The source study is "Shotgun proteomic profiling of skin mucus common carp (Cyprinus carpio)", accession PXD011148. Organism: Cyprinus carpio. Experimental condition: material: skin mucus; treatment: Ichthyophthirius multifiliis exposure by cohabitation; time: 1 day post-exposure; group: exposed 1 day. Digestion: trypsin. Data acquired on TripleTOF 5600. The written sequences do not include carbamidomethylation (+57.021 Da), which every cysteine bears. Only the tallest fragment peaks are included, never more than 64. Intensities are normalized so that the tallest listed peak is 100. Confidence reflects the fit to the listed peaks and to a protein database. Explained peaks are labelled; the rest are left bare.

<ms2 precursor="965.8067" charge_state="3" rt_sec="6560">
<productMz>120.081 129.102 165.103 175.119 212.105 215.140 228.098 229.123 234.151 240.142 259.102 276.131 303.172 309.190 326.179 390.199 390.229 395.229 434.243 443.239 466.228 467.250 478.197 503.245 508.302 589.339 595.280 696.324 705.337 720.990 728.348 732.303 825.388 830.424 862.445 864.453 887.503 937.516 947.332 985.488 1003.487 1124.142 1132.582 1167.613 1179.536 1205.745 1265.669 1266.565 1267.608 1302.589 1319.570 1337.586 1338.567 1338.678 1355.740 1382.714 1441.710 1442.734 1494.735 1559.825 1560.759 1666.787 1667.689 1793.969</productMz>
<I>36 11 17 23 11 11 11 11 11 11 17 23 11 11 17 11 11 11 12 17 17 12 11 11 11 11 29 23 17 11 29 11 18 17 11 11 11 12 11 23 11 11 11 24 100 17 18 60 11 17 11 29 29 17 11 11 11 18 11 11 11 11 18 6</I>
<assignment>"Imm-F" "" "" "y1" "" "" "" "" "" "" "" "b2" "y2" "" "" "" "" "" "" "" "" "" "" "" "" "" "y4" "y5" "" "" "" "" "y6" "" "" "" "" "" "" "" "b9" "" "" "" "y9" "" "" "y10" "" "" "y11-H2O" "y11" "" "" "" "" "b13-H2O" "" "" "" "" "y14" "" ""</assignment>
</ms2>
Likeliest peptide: FQPGETLTEILETVASPEQETEYQR - fairly confident
Mods: none; Formula: C126H195N31O47; Monoisotopic mass: 2894.3822 Da; Precursor mass error: +5.6 ppm; Intensity explained: 36%; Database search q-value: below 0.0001